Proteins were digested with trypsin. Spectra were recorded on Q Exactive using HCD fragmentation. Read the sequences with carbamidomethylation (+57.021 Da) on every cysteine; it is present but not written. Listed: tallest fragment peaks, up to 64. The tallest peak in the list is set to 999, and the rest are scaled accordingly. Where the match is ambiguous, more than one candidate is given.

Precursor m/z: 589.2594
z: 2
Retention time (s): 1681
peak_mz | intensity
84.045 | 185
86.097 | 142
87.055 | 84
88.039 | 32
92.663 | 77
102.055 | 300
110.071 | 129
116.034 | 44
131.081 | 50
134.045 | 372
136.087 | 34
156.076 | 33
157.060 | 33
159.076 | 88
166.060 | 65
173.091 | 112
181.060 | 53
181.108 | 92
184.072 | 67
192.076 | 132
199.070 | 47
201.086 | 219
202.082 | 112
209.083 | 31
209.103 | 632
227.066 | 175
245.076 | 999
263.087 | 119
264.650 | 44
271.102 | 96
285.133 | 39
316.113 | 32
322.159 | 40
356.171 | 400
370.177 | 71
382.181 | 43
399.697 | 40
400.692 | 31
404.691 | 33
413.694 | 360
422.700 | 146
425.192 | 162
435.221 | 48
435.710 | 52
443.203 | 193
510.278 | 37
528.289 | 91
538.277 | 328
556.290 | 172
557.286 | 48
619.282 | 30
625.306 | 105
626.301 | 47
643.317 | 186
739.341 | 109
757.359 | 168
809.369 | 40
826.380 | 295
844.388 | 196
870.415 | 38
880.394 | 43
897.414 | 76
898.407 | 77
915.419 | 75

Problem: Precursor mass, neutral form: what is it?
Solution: It comes to 1176.504 Da, via (m/z − 1.00728) × 2.

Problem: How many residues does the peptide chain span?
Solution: Peptide length = 11 residues.

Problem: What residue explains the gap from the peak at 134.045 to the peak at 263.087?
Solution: Subtraction gives 129.042, which matches the residue mass of glutamate (E) (129.043).

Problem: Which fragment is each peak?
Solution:
y2-H2O: 245.076
b2: 209.103
b3: 356.171
y1: 134.045
b8-H2O^2: 413.694
b5-H2O: 538.277
imm. E: 102.055
b8-H2O: 826.380
int AE: 201.086
b8: 844.388
b4: 443.203
b6: 643.317
imm. E-H2O: 84.045
b5: 556.290
b7: 757.359
b4-H2O: 425.192
b8^2: 422.700
imm. L/I: 86.097
imm. H: 110.071
y2: 263.087
int AE-CO: 173.091
int SN: 202.082
b6-H2O: 625.306
a2: 181.108
a5: 528.289
int SA: 159.076
imm. N: 87.055
b9-NH3: 898.407
b9-H2O: 897.414
b7-H2O^2: 370.177
int SN-H2O: 184.072
int SA-CO: 131.081
int FSIS: 435.221
y1-H2O: 116.034
b6^2: 322.159
int HF: 285.133
y3-H2O: 316.113
imm. D: 88.039

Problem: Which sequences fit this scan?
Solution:
#1 AHFSISNSAED (prob. 0.99)

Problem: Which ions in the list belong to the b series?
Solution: b2, b3, b4, b5, b6, b7 and b8.

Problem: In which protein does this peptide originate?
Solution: Pancreatic alpha-amylase (AMY2A, P04746), residues 490 to 500 (other genes whose proteins hold it: 2).

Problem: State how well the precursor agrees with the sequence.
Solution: Error in ppm: -0.4 (calculated m/z 589.2596).